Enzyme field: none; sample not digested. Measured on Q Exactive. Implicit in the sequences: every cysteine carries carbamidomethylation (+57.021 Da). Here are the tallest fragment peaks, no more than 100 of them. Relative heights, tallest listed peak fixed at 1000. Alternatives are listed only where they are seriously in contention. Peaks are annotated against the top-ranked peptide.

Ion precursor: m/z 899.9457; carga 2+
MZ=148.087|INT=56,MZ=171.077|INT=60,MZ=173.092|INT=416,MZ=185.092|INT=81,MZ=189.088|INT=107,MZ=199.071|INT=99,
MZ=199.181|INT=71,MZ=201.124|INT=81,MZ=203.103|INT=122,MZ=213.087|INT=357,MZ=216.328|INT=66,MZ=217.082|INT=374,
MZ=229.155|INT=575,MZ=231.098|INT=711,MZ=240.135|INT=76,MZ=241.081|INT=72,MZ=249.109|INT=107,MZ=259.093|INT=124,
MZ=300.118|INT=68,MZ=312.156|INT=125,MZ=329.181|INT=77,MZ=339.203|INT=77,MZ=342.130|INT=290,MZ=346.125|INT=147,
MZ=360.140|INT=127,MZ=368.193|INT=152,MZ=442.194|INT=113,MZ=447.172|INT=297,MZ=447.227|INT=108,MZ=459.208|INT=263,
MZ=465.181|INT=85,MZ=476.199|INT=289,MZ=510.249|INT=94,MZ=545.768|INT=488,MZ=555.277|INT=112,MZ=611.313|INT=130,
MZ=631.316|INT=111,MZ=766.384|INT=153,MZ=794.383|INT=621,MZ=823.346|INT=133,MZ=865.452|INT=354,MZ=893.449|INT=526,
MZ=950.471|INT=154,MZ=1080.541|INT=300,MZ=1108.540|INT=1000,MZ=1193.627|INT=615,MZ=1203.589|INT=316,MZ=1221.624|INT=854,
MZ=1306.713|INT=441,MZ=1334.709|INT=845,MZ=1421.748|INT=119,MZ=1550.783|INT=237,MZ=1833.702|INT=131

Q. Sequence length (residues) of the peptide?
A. 17 residues in total.

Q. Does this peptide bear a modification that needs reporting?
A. No reportable modification.

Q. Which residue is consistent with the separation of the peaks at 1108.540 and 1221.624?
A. The observed gap, 113.084, agrees with the residue mass of leucine or isoleucine (L/I), 113.084.

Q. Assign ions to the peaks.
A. 249.11 y2, 465.18 y4, 631.32 b6, 794.38 b7, 893.45 b8, 447.23 b8++, 950.47 b9, 1108.54 b11, 1221.62 b12, 611.31 b12++, 1334.71 b13, 1421.75 b14, 1550.78 b15, 231.10 y2-H2O, 360.14 y3-H2O, 447.17 y4-H2O, 510.25 b10-H2O++, 545.77 b11-H2O++, 766.38 a7, 865.45 a8, 1080.54 a11, 1193.63 a12, 1306.71 a13, 173.09 int(TA), 189.09 int(SE-CO), 199.07 int(SE-H2O), 201.12 int(LS), 217.08 int(SE), 241.08 int(EE-H2O), 259.09 int(EE), 329.18 int(GSAI), 346.13 int(SEE), 459.21 int(LSEE)

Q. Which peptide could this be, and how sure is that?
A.
* SRTNTAYVGSAILSEET	confident, 99%

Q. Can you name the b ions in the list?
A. b6, b7, b8, b9, b11, b12, b13, b14 and b15.